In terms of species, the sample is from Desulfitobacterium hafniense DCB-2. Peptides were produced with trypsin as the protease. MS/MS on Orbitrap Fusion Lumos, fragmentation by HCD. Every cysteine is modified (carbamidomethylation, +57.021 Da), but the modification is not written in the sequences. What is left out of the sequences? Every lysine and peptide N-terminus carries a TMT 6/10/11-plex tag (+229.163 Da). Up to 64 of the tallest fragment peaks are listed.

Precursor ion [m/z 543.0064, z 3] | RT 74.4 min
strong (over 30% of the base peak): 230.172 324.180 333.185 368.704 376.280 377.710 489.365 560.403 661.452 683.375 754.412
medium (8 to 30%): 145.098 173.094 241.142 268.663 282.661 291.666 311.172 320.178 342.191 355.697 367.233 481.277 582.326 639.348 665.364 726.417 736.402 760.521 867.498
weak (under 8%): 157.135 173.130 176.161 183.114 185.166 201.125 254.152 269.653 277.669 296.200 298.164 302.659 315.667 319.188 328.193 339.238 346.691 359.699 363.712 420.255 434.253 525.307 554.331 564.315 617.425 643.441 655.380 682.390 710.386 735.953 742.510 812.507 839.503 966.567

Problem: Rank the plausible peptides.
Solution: HNTTAIVTALK (firm, 99%)

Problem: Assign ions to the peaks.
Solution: 145.10 internal TA-CO, 173.09 internal TA, 173.13 internal VT-CO, 183.11 internal VT-H2O, 201.13 internal VT, 230.17 whole tag, 241.14 b2^2, 282.66 b3-H2O^2, 291.67 b3^2, 333.19 b4-H2O^2, 339.24 a1, 342.19 b4^2, 367.23 b1, 368.70 b5-H2O^2, 376.28 y1, 377.71 b5^2, 434.25 b6^2, 481.28 b2, 489.37 y2, 525.31 b8-H2O^2, 554.33 a3, 560.40 y3, 564.32 b3-H2O, 582.33 b3, 643.44 y4-H2O, 655.38 a4, 661.45 y4, 665.36 b4-H2O, 683.38 b4, 726.42 a5, 736.40 b5-H2O, 742.51 y5-H2O, 754.41 b5, 760.52 y5, 839.50 a6, 867.50 b6, 966.57 b7